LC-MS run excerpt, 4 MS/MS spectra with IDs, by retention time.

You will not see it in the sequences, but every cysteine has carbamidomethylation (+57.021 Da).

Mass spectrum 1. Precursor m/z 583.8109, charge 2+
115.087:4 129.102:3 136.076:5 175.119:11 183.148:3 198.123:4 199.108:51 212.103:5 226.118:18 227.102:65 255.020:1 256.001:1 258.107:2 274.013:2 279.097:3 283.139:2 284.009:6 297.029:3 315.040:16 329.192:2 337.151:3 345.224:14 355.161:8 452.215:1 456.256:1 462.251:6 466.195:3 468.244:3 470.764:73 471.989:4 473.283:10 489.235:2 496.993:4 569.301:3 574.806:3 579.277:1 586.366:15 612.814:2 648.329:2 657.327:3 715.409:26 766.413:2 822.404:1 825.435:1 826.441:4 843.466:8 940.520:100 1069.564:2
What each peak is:
940.52  y8
470.76  y8 2+
227.10  b2
199.11  a2
715.41  y6
226.12  internal PQ
586.37  y5
345.22  y3
175.12  y1
473.28  y4
355.16  internal EPQ
843.47  y7
462.25  y8-NH3 2+
826.44  y7-NH3
198.12  internal PQ-CO
468.24  internal PQEL
337.15  internal EPQ-H2O
574.81  precursor-H2O 2+
1069.56  y9
258.11  internal QE
452.22  b4
822.40  b7
456.26  y4-NH3
Assignment: PEPQELQGIR 0.99
Monoisotopic mass: 1165.6091 Da
Error: -1.6 ppm
Protein: Ras and Rab interactor 1 (RIN1, Q13671)
Order not shown by the fragments: G8-I9

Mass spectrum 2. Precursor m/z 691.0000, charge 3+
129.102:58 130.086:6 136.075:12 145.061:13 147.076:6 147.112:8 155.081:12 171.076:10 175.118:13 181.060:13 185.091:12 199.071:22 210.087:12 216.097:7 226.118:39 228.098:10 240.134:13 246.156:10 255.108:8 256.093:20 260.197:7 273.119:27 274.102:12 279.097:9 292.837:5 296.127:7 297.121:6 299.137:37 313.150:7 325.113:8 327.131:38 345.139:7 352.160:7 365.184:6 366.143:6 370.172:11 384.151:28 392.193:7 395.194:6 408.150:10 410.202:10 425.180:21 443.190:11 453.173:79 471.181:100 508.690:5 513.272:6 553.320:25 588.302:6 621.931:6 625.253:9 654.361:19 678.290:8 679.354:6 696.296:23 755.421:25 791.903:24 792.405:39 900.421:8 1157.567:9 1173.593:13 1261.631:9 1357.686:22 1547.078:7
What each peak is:
471.18  b6-H2O
792.41  y16 2+ isotope
226.12  internal PGA
327.13  b4-H2O
299.14  internal GSPG
384.15  b5-H2O
273.12  internal SGAG
755.42  y7
553.32  y5
791.90  y16 2+
696.30  b9-H2O
1357.69  y13
199.07  b2-H2O
256.09  b3-H2O
654.36  y6
175.12  y1
1173.59  y11
274.10  b3
246.16  y2
410.20  internal PGAPS
625.25  b8-H2O
313.15  internal AGSP
216.10  internal SGA
345.14  b4
679.35  y13 2+
Assignment: ESGAGSPGAPSPSSFTTGHLAR 0.90
Monoisotopic mass: 2069.9766 Da
Error: +0.7 ppm
Protein: Ras and Rab interactor 1 (RIN1, Q13671)
Order not shown by the fragments: E1-G3, G5-S6, P7-A9, P10-S11, P12-F15, G18-L20

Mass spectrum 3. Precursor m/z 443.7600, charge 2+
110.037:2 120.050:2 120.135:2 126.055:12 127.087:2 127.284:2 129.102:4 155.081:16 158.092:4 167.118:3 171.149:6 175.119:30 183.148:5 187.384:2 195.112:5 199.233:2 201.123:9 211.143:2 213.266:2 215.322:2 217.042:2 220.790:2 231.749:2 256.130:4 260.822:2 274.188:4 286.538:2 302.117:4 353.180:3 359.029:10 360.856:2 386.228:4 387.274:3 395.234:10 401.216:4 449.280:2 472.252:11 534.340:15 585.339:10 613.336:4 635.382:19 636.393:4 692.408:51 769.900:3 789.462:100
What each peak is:
789.46  y7
692.41  y6
175.12  y1
635.38  y5
155.08  internal PG
534.34  y4
395.23  y7 2+
585.34  a6
195.11  b2
158.09  y1-NH3
613.34  b6
256.13  internal PGT
386.23  y7-H2O 2+
274.19  y2
387.27  y3
353.18  b4
167.12  a2
127.09  internal PG-CO
Assignment: PPGTFLVR 0.99
Monoisotopic mass: 885.5072 Da
Error: -2.0 ppm
Protein: Ras and Rab interactor 1 (RIN1, Q13671)
Order not shown by the fragments: none

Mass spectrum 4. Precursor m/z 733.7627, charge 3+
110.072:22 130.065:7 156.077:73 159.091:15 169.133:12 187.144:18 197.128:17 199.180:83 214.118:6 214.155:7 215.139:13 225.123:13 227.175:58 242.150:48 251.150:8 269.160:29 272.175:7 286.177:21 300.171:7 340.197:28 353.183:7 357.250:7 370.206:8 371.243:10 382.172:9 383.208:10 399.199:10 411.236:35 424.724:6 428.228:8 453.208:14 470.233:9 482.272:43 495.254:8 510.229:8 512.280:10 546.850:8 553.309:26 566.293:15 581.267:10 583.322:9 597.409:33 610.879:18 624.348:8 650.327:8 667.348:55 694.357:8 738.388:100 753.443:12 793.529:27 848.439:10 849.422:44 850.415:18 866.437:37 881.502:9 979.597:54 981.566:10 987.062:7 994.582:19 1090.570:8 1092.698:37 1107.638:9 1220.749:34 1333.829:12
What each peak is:
738.39  y8
199.18  a2
156.08  y1
227.18  b2
667.35  y7
242.15  internal LQ
849.42  y9-NH3
482.27  y5
1092.70  b9
411.24  y4
1220.75  b10
597.41  b5
269.16  y2
340.20  y3
793.53  b7
553.31  y6
110.07  Imm-H
610.88  b10 2+
187.14  internal LT-CO
197.13  internal PV
159.09  Imm-W
215.14  internal LT
169.13  internal PV-CO
1333.83  b11
383.21  internal PVW
371.24  internal LTR
1090.57  y11-NH3
624.35  internal PVWLQ
546.85  b9 2+
251.15  y2-H2O
428.23  internal WLQ
370.21  internal QLQ
650.33  y7-NH3
300.17  internal WL
987.06  y18 2+
214.16  internal LQ-CO
272.18  internal WL-CO
214.12  internal AAA
Assignment: LLLTRPVWLQLQANAAAALH 0.99
Monoisotopic mass: 2198.2688 Da
Error: -1.1 ppm
Protein: Ras and Rab interactor 1 (RIN1, Q13671)
Order not shown by the fragments: L3-R5, P6-V7, W8-L9

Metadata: Taxon: Homo sapiens. Precursors were fragmented using HCD.